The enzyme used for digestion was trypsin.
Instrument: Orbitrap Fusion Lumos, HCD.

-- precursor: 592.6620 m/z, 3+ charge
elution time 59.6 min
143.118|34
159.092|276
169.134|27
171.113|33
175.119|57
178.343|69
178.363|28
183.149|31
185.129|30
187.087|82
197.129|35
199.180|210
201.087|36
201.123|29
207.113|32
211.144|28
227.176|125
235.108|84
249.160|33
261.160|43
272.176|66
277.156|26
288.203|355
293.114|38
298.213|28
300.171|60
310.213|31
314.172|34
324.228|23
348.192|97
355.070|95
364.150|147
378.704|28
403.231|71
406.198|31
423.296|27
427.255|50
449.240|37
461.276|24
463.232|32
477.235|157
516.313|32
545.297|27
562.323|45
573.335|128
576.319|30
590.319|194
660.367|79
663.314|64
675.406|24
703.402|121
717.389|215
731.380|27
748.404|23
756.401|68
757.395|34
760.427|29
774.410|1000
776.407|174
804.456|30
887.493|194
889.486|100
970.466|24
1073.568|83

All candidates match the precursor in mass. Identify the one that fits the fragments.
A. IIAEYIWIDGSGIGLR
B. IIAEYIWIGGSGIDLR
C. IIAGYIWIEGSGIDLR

B, i.e. IIAEYIWIGGSGIDLR. The matched b and y ions number 11 for A, 16 for B and 9 for C.

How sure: 99%
Interpreted peaks: 143.12 int. IG-CO; 159.09 immonium W; 171.11 int. IG; 175.12 y1; 185.13 int. IA; 199.18 a2; 201.09 int. AE; 227.18 b2; 249.16 int. YI-CO; 272.18 int. IW-CO; 277.16 int. YI; 288.20 y2; 293.11 int. EY; 298.21 b3; 300.17 int. IW; 314.17 int. IAE; 364.15 int. AEY; 378.70 y8-H2O 2+; 403.23 y3; 406.20 int. EYI; 427.26 b4; 463.23 int. YIW; 477.24 int. IAEY; 516.31 y4; 562.32 a5; 573.34 y5; 576.32 int. YIWI; 590.32 b5; 660.37 y6; 675.41 a6; 703.40 b6; 717.39 y7; 756.40 y8-H2O; 774.41 y8; 887.49 y9; 889.49 b7; 1073.57 y10